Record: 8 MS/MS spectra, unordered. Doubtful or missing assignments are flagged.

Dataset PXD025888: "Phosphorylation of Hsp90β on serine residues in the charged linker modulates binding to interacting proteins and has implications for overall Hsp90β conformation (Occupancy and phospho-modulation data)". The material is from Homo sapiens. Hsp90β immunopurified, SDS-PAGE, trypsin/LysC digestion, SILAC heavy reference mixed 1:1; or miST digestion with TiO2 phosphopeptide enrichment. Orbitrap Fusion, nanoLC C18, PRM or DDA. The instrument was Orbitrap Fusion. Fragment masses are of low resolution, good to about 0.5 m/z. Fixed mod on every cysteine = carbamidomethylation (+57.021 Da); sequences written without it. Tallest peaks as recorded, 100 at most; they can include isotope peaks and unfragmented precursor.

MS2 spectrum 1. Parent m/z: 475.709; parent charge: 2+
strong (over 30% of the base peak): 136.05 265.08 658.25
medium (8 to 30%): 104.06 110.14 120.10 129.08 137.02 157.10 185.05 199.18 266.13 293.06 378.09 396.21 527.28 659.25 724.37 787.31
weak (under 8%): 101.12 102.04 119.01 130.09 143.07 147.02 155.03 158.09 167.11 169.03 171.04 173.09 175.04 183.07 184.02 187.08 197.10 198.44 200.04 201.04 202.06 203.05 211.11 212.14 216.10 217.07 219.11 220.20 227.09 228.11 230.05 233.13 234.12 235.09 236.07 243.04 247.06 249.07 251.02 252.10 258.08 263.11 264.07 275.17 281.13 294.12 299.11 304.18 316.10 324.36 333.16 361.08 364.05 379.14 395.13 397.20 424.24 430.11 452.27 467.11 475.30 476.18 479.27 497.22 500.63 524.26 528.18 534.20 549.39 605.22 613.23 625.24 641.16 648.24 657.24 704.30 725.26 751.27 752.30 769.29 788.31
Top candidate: YEMMPNR[Label:13C(6)15N(4)] [confident, 99%]
Modifications: a heavy SILAC label on R7; Source protein: NF-kappa-B-repressing factor (NKRF, O15226); Position in protein: 368-374; Observed mass: 949.403 Da
Peak assignments: imm. M at 104.06, y1-18 at 167.11, y1 at 185.05, a2 at 265.08, y2-18 at 281.13, b2 at 293.06, y2 at 299.11, y3-18 at 378.09, y3 at 396.21, y3 isotope at 397.20, y4 at 527.28, y4 isotope at 528.18, y5 at 658.25, y5 isotope at 659.25, y6-18 at 769.29, y6 at 787.31, y6 isotope at 788.31

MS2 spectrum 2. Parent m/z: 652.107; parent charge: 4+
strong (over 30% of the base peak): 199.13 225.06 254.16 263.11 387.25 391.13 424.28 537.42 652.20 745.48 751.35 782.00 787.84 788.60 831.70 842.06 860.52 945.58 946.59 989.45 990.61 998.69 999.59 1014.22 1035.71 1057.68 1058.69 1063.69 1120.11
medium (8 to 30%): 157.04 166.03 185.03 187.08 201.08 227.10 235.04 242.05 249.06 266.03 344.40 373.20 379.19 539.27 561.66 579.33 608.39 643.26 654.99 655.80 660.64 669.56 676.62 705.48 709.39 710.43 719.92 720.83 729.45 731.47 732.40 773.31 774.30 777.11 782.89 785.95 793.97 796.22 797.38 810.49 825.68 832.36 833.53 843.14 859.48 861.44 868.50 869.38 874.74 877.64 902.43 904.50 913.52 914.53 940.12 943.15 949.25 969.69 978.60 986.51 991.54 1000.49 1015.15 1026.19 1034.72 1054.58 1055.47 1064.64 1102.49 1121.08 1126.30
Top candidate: ILQHSHGIEEER[Label:13C(6)15N(4)]QDLTTALGLVK[Label:13C(6)15N(2)] [confident, 99%]
Modifications: a heavy SILAC label on R12 and a heavy SILAC label on K23; Source protein: Rho guanine nucleotide exchange factor 2 (ARHGEF2, Q92974); Position in protein: 401-423; Observed mass: 2604.399 Da
Peak assignments: a2 at 199.13, b2 at 227.10, y2 at 254.16, b7^2+ at 387.25, y4 at 424.28, y5 at 537.42, b5 at 579.33, y6 at 608.39, y7 at 709.39, y13^2+ at 731.47, y20^3+ at 751.35, b7 at 773.31, y14^2+ at 796.22, y8 at 810.49, y22^3+ at 831.70, b14^2+ at 842.06, y15^2+ at 860.52, b8-18 at 868.50, y17^2+ at 945.58, b16^2+ at 949.25, y18^2+ at 1014.22, y19^2+ at 1057.68, b20^2+ at 1120.11, y20^2+ at 1126.30

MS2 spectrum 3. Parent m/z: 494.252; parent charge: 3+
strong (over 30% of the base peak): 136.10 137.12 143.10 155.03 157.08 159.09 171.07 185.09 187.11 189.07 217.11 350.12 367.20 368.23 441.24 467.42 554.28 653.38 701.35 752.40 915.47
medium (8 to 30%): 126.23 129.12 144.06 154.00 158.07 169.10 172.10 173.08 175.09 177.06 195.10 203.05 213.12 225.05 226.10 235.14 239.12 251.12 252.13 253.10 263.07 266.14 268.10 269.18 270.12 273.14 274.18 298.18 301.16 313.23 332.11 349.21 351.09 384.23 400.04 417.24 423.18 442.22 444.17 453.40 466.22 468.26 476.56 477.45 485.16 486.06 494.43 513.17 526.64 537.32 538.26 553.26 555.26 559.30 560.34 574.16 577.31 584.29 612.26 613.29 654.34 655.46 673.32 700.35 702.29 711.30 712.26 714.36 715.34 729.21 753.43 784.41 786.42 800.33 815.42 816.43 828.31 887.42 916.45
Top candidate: SEPDHYVVIGAQR[Label:13C(6)15N(4)] [confident, 99%]
Modifications: a heavy SILAC label on R13; Source protein: Transferrin receptor protein 2 (TFR2, Q9UP52); Position in protein: 421-433; Observed mass: 1479.734 Da
Peak assignments: imm. Y at 136.10, y2^2+ at 157.08, y1 at 185.09, a2 at 189.07, b2 at 217.11, y2 at 313.23, y3 at 384.23, y4-18 at 423.18, y4 at 441.24, y4 isotope at 442.22, y5 at 554.28, y5 isotope at 555.26, y10^2+ at 584.29, y6 at 653.38, y6 isotope at 654.34, b6 at 729.21, y7 at 752.40, y7 isotope at 753.43, b7 at 828.31, y8 at 915.47, y8 isotope at 916.45

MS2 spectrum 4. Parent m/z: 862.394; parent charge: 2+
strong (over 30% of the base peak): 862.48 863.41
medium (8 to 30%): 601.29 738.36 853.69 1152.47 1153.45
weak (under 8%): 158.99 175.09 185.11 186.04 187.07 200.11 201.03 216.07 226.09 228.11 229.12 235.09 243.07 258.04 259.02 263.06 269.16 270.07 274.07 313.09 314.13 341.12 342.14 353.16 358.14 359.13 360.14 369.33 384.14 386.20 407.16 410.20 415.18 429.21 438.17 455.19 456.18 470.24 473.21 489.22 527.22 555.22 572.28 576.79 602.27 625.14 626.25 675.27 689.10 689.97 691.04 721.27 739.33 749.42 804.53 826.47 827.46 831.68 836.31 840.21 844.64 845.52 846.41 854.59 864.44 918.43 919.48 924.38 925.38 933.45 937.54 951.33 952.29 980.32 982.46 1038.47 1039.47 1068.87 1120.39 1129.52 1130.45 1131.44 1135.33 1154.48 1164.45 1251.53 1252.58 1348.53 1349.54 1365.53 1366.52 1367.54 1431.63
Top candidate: ADATNVNNWHWTER[Label:13C(6)15N(4)] [confident, 99%]
Modifications: a heavy SILAC label on R14; Source protein: Activator of 90 kDa heat shock protein ATPase homolog 1 (AHSA1, O95433); Position in protein: 17-30; Observed mass: 1722.773 Da
Peak assignments: y1 at 185.11, b2 at 187.07, b3 at 258.04, y2 at 314.13, b4-18 at 341.12, b4 at 359.13, y3 at 415.18, b5-18 at 455.19, b5 at 473.21, b6-17 at 555.22, b6 at 572.28, y8^2+ at 576.79, y4 at 601.29, y4 isotope at 602.27, y5-17 at 721.27, y5 at 738.36, y5 isotope at 739.33, precursor-18^2+ at 853.69, y6 at 924.38, y6 isotope at 925.38, y7 at 1038.47, y7 isotope at 1039.47, y8 at 1152.47, y8 isotope at 1153.45, y9 at 1251.53, y9 isotope at 1252.58, y10-17 at 1348.53, y10 at 1365.53

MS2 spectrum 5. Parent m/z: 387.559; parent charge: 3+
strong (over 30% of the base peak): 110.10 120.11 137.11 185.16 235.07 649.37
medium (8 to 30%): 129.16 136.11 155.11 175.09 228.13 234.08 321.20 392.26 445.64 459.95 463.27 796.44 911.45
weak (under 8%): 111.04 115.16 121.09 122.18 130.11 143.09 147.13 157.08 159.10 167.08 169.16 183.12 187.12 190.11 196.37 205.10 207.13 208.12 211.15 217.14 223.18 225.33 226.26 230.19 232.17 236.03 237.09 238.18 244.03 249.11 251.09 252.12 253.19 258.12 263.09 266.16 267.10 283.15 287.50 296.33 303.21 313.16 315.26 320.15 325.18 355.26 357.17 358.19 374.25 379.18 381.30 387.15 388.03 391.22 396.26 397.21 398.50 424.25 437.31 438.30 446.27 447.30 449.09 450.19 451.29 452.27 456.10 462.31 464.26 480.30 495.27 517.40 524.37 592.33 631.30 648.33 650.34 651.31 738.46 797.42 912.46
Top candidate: IK[Label:13C(6)15N(2)]DFGEAAK[Label:13C(6)15N(2)]R[Label:13C(6)15N(4)] [confident, 99%]
Modifications: a heavy SILAC label on K2, a heavy SILAC label on K9 and a heavy SILAC label on R10; Source protein: Serine/threonine-protein phosphatase 1 regulatory subunit 10 (PPP1R10, Q96QC0); Position in protein: 426-435; Observed mass: 1159.655 Da
Peak assignments: imm. F at 120.11, y1 at 185.16, y2 at 321.20, y3 at 392.26, y4 at 463.27, y4 isotope at 464.26, y5 at 592.33, y6 at 649.37, y6 isotope at 650.34, y7 at 796.44, y7 isotope at 797.42, y8 at 911.45, y8 isotope at 912.46

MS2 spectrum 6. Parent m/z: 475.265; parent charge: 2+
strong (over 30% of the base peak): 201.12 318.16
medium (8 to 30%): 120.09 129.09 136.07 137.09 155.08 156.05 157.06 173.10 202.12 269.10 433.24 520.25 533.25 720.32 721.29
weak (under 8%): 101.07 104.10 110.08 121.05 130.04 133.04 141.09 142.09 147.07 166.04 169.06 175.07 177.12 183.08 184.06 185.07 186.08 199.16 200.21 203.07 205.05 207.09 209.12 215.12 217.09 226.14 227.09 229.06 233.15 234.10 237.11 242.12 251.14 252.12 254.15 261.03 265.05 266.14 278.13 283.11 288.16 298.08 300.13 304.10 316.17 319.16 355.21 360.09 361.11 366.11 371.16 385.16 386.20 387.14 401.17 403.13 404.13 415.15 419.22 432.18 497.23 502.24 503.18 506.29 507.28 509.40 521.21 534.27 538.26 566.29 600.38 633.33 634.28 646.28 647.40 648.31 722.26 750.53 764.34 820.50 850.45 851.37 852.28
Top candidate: not identified
Observed mass: 948.515 Da

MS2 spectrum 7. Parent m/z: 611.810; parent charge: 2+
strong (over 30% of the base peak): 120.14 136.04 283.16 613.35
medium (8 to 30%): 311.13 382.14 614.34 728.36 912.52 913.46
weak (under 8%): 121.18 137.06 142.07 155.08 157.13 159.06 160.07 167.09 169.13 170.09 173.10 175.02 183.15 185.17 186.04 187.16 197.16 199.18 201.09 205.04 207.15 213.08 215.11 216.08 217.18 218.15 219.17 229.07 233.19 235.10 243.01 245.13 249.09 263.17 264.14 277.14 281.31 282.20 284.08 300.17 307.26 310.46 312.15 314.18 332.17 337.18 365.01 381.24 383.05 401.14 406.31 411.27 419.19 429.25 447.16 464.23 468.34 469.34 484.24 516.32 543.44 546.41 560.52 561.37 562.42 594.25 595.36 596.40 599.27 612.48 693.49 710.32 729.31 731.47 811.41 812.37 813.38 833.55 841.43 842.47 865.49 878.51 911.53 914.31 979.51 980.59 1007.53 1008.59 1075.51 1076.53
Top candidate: FYALDPSFPR[Label:13C(6)15N(4)] [confident, 99%]
Modifications: a heavy SILAC label on R10; Source protein: RNA cytosine C(5)-methyltransferase NSUN2 (NSUN2, Q08J23); Position in protein: 536-545; Observed mass: 1221.605 Da
Peak assignments: imm. Y at 136.04, y1-18 at 167.09, y1 at 185.17, y2-18 at 264.14, y2 at 282.20, a2 at 283.16, b2 at 311.13, b3 at 382.14, b3 isotope at 383.05, y3-18 at 411.27, y3 at 429.25, y4 at 516.32, y5-18 at 595.36, y5-18 isotope at 596.40, y6 at 728.36, y6 isotope at 729.31, y7 at 841.43, y7 isotope at 842.47, y8 at 912.52, y8 isotope at 913.46, y9 at 1075.51, y9 isotope at 1076.53

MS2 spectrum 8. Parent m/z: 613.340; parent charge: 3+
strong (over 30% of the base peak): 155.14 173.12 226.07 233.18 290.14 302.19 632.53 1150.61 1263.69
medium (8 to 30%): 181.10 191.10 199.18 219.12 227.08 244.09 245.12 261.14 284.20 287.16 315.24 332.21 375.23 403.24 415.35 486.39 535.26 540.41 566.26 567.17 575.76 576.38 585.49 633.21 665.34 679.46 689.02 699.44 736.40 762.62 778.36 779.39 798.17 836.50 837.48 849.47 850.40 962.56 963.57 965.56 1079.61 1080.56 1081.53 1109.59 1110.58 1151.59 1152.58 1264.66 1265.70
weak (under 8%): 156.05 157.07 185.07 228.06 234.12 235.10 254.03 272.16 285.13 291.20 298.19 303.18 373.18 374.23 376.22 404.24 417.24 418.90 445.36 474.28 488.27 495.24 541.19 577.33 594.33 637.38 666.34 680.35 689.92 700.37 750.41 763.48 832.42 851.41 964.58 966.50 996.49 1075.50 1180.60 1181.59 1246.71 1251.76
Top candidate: ATAAFILANEHNVALFK[Label:13C(6)15N(2)] [confident, 99%]
Modifications: a heavy SILAC label on K17; Source protein: Importin-5 (IPO5, O00410); Position in protein: 196-212; Observed mass: 1836.998 Da
Peak assignments: y1 at 155.14, b2 at 173.12, b3-18 at 226.07, b3 at 244.09, y2-18 at 284.20, a4 at 287.16, y2 at 302.19, b4 at 315.24, y3 at 415.35, y7^2+ at 418.90, y8-18^2+ at 474.28, y4 at 486.39, y9^2+ at 540.41, y10^2+ at 575.76, y5 at 585.49, y11^2+ at 632.53, y12^2+ at 689.02, y6 at 699.44, y6 isotope at 700.37, y13^2+ at 762.62, y14^2+ at 798.17, y7 at 836.50, y7 isotope at 837.48, y8 at 965.56, y8 isotope at 966.50, y9 at 1079.61, y9 isotope at 1080.56, y10 at 1150.61, y10 isotope at 1151.59, y11-17 at 1246.71, y11 at 1263.69, y11 isotope at 1264.66